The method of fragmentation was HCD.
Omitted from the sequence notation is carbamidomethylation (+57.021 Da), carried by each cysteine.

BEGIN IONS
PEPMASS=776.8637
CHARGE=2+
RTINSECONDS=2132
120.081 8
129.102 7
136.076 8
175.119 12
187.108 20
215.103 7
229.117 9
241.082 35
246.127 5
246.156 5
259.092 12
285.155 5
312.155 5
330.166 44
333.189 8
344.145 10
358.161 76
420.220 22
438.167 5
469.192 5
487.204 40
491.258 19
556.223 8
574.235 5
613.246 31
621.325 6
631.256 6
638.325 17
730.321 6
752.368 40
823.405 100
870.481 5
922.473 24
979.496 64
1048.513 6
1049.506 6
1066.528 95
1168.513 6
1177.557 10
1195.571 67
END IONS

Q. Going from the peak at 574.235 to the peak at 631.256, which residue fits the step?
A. It works out to 57.021, which fits glycine (G) (residue mass 57.021).

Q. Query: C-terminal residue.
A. Arginine, R.

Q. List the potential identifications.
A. (ac)-TDVESGVANFASSAR
Probability: 99%

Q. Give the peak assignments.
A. y1 (175.12) | y2 (246.16) | y3 (333.19) | y4 (420.22) | y5 (491.26) | y6 (638.33) | y7 (752.37) | y8 (823.41) | y9 (922.47) | y10 (979.50) | y11 (1066.53) | y12 (1195.57) | b2 (259.09) | b3 (358.16) | b4 (487.20) | b5 (574.24) | b6 (631.26) | b7 (730.32) | y11-H2O (1048.51) | y11-NH3 (1049.51) | y12-H2O (1177.56) | b2-H2O (241.08) | b4-H2O (469.19) | b5-H2O (556.22) | b6-H2O (613.25) | a3 (330.17) | internal DV-CO (187.11) | internal DV (215.10) | internal VE (229.12) | internal VAN (285.16) | internal DVE (344.15) | immonium F (120.08)

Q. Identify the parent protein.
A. cAMP-dependent protein kinase inhibitor beta (PKIB, Q9C010), residues 9 to 23.